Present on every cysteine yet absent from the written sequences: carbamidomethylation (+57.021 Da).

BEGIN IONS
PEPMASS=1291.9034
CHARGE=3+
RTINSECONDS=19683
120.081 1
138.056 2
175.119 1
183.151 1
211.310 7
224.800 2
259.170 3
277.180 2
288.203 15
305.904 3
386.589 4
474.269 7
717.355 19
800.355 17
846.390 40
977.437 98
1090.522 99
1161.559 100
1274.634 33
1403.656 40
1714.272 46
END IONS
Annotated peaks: 175.119 y(1), 288.203 y(2), 474.269 y(4), 717.355 y(6), 846.390 y(7), 977.437 y(8), 1090.522 y(9), 1161.559 y(10), 1274.634 y(11), 800.355 b(7), 120.081 imm(F)
Candidate: THGEDIFGSSDSASGDTGFADDLTSELALMEQDADLR (90%)
PTMs: none | Elemental formula: C160H245N43O67S | Monoisotopic mass: 3872.6807 Da | Mass error: +2.0 ppm | Explained intensity: 80% | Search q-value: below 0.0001 | Protein: SNARE domain-containing protein (BN1205_003950, B9PQY9) | Protein positions: 199-235

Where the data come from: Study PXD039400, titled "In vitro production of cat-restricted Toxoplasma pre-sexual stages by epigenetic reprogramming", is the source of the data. Organisms in this study: Homo sapiens and Toxoplasma gondii RH. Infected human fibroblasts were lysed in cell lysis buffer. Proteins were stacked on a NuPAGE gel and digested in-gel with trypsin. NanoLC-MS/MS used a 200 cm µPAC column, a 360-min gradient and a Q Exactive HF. Experimental condition: strain: RH AP2XII-1 mAID / AP2XI-2 mAID; material: infected human foreskin fibroblast cells; genotype: AP2XII-1 and AP2XI-2 conditional double knockdown (auxin-inducible degron); treatment: indole-3-acetic acid (AP2 depletion); time: 48 h; medium: DMEM with 10% fetal bovine serum. The protein sample was treated with trypsin for digestion. Instrument | Q Exactive HF.